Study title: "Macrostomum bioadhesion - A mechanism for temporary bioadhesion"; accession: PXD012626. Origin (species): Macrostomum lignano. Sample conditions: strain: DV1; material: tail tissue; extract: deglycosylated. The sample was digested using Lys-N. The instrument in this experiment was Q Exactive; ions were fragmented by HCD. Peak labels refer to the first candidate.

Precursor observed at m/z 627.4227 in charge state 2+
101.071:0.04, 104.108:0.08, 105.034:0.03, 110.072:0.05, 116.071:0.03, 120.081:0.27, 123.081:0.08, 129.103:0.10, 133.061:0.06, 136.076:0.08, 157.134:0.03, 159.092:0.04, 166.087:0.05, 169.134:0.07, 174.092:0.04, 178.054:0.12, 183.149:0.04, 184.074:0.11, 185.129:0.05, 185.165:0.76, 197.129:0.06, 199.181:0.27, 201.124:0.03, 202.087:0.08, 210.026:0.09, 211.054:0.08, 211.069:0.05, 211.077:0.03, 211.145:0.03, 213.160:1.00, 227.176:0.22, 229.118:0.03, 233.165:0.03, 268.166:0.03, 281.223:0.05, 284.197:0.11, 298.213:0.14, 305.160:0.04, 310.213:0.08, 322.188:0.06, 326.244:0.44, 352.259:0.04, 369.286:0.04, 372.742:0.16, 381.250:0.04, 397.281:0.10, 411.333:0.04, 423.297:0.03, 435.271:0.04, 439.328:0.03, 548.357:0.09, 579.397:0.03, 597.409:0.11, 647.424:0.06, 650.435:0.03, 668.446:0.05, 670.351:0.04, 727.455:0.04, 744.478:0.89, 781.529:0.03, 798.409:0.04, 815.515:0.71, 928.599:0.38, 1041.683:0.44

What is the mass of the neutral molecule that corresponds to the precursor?
Multiplying (m/z − 1.00728) by 2 gives a neutral mass of 1252.831 Da.

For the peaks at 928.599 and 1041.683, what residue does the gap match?
Delta = 113.084; match: leucine or isoleucine (L/I) (residue mass 113.084).

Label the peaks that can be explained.
166.087 [y1 +F] | 322.188 [y2 +R] | 435.271 [y3 +I] | 548.357 [y4 +L] | 647.424 [y5 +V] | 744.478 [y6 +P] | 372.742 [y6^2+] | 815.515 [y7 +A] | 928.599 [y8 +I] | 1041.683 [y9 +L] | 213.160 [b2 +LV] | 326.244 [b3 +L] | 439.328 [b4 +I] | 305.160 [y2-NH3] | 727.455 [y6-NH3] | 185.165 [a2] | 411.333 [a4] | 157.134 [int IA-CO] | 169.134 [int PV-CO] | 185.129 [int IA] | 197.129 [int PV] | 199.181 [int LI-CO] | 227.176 [int LI] | 268.166 [int APV] | 298.213 [int LIA] | 310.213 [int PVL] | 381.250 [int IAPV] | 397.281 [int VLIA] | 423.297 [int PVLI] | 579.397 [int PVLIR] | 120.081 [imm. F]

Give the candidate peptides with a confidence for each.
1. LVLIAPVLIRF	firm

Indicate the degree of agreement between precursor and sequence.
The error is +3.0 ppm, given a calculated m/z of 627.4208.